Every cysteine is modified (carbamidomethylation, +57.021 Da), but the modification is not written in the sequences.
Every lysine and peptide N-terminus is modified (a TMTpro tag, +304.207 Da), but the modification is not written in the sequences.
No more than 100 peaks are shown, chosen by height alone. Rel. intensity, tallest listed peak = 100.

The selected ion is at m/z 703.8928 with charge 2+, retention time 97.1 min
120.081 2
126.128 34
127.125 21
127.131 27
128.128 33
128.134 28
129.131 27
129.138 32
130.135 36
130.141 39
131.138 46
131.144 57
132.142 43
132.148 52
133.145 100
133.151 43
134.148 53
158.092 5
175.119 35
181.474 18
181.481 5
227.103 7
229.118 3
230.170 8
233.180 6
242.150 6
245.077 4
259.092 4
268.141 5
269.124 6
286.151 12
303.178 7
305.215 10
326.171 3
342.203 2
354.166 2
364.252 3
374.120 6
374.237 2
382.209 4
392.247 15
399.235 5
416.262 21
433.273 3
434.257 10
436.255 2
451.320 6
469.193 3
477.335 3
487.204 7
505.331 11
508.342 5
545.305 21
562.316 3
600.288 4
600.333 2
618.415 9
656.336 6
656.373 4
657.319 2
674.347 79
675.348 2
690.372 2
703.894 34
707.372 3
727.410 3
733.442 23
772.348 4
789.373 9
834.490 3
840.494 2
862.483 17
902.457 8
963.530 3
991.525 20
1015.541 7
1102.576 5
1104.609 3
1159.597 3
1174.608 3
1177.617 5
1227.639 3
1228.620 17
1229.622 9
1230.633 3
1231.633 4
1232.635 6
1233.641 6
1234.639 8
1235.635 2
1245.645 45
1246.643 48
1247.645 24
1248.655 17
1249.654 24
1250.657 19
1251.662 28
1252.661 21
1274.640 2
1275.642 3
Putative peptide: SILDEELQR
How sure: 99%
Competing matches: none
Modified residues: only the fixed ones
Elemental formula: C54[13C]7H104N14[15N]2O21
Precursor error: -1.9 ppm
Intensity explained: 72%
Cleavages seen: 8 of 8
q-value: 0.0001
From protein: Plectin (Plec, Q9QXS1)
Position in protein: 2348-2356
Order taken from the database: none
Marked peaks: reporter ion at 126.128 | reporter ion at 127.125 | reporter ion at 127.131 | reporter ion at 128.128 | reporter ion at 128.134 | reporter ion at 129.131 | reporter ion at 129.138 | reporter ion at 130.135 | reporter ion at 130.141 | reporter ion at 131.138 | reporter ion at 131.144 | reporter ion at 132.142 | reporter ion at 132.148 | reporter ion at 133.145 | reporter ion at 133.151 | reporter ion at 134.148 | y1-17 at 158.092 | y1 at 175.119 | internal LD at 229.118 | internal LQ at 242.150 | internal DE at 245.077 | internal EE at 259.092 | y2-17 at 286.151 | y2 at 303.178 | cleaved tag at 305.215 | internal ILD at 342.203 | a1 at 364.252 | internal DEE at 374.120 | b1 at 392.247 | y3-17 at 399.235 | y3 at 416.262 | a2 at 477.335 | internal LDEE at 487.204 | b2 at 505.331 | y4 at 545.305 | b3 at 618.415 | y5-18 at 656.336 | y5-17 at 657.319 | y5 at 674.347 | y5 M+1 at 675.348 | precursor(2+) at 703.894 | b4 at 733.442 | y6-17 at 772.348 | y6 at 789.373 | a5 at 834.490 | b5 at 862.483 | y7 at 902.457 | a6 at 963.530 | b6 at 991.525 | y8 at 1015.541 | b7 at 1104.609

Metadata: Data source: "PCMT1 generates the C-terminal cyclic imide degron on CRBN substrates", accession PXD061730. Species listed for the study: Homo sapiens and Mus musculus. Sample conditions: run type: fraction series; material: hippocampus; tmt channels: wild type and Crbn knockout mice (4 each); fraction: 14. Proteins were digested with trypsin. Fragmentation by HCD; spectra measured on Orbitrap Eclipse.